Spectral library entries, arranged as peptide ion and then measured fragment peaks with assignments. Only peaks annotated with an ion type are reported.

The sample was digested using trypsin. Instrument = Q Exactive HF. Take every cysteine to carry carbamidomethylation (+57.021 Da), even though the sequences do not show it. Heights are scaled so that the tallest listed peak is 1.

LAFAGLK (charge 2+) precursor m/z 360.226
120.081;0.122 <immonium F>
129.102;0.105 <y1-H2O>
147.113;0.262 <y1>
157.133;0.757 <a2>
185.128;0.273 <b2>
219.112;0.121 <int. AF>
260.195;0.078 <y2>
276.134;0.355 <int. FAG>
317.218;0.321 <y3>
347.171;0.088 <int. AFAG>
388.255;0.441 <y4>
535.323;1.000 <y5>
606.360;0.890 <y6>
Confidence: almost certain

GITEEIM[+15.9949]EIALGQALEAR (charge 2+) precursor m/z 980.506
143.118;0.081 <a2>
171.112;0.051 <b2>
175.118;0.327 <y1>
213.086;0.201 <int. TE-H2O>
231.097;0.187 <int. TE>
246.155;0.297 <y2>
254.150;0.062 <b3-H2O>
272.159;0.088 <b3>
277.085;0.068 <int. M[+15.9949]E>
360.139;0.183 <int. TEE>
375.198;0.098 <y3>
383.190;0.091 <b4-H2O>
488.281;0.077 <y4>
530.244;0.196 <b5>
559.317;0.206 <y5>
625.320;0.059 <b6-H2O>
643.328;0.053 <b6>
744.396;0.770 <y7>
857.485;0.490 <y8>
928.518;1.000 <y9>
1041.599;0.432 <y10>
1170.644;0.440 <y11>
1253.680;0.278 <y12-CH4SO>
1317.678;0.336 <y12>
1366.757;0.175 <y13-CH4SO>
1430.772;0.167 <y13>
Confidence: almost certain

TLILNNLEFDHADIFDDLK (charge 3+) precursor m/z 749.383
120.081;0.377 <immonium F>
129.102;0.212 <y1-H2O>
130.086;0.090 <y1-NH3>
147.113;0.126 <y1>
187.144;1.000 <a2>
199.180;0.166 <int. LI-CO>
201.122;0.059 <int. DI-CO>
215.139;0.732 <b2>
227.175;0.075 <int. LI>
228.133;0.151 <int. LN>
229.093;0.097 <int. NN>
229.118;0.074 <int. DI>
260.197;0.289 <y2>
328.222;0.124 <b3>
342.176;0.111 <int. LNN>
637.320;0.086 <y5>
903.421;0.106 <y15++>
903.918;0.135 <y15++ M+1>
936.465;0.066 <y8>
959.960;0.117 <y16++>
960.463;0.267 <y16++ M+1>
1016.511;0.068 <y17++>
1073.512;0.062 <y9>
1335.616;0.109 <y11>
Confidence: almost certain